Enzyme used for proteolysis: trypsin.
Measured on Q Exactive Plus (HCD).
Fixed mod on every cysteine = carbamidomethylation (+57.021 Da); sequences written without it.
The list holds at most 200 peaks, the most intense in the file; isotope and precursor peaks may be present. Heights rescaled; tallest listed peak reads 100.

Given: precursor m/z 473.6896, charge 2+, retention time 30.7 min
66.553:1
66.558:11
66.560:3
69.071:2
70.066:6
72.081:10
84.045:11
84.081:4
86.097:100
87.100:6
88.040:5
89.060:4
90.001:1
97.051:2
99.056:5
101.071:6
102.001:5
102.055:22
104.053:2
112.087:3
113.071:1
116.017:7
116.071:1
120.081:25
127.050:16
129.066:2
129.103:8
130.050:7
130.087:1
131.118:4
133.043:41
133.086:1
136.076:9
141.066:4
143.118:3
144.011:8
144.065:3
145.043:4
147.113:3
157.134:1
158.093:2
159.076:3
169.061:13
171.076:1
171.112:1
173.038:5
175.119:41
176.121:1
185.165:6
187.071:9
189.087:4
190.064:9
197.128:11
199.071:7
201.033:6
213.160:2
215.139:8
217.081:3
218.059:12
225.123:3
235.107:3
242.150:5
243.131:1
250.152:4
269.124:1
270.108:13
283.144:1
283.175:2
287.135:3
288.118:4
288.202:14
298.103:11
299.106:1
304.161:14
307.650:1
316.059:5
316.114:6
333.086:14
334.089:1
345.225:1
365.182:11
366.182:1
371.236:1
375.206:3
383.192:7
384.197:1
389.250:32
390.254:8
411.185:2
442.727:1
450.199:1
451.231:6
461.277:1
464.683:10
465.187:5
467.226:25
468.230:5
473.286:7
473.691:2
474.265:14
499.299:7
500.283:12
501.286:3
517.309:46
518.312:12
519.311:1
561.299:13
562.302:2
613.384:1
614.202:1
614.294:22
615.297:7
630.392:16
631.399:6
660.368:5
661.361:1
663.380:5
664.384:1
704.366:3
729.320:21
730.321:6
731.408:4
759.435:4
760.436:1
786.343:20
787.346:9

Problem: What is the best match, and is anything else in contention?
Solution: CGDFYER
ID confidence: 99%
Competing matches: none

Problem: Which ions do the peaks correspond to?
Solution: E-H2O immonium = 84.045; D immonium = 88.040; E immonium = 102.055; R-NH3 immonium = 112.087; F immonium = 120.081; a1 = 133.043; Y immonium = 136.076; y1-NH3 = 158.093; y1 = 175.119; y1 M+1 = 176.121; a2 = 190.064; b2 = 218.059; y2-NH3 = 287.135; y2 = 304.161; y4^2 = 307.650; b3 = 333.086; b3 M+1 = 334.089; y3-NH3 = 450.199; prec-H2O^2 = 464.683; prec-H2O^2 M+1 = 465.187; y3 = 467.226; y3 M+1 = 468.230; prec^2 = 473.691; y4 = 614.294; y4 M+1 = 615.297; y5 = 729.320; y5 M+1 = 730.321; y6 = 786.343; y6 M+1 = 787.346

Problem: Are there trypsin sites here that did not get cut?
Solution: Missed cleavages: none.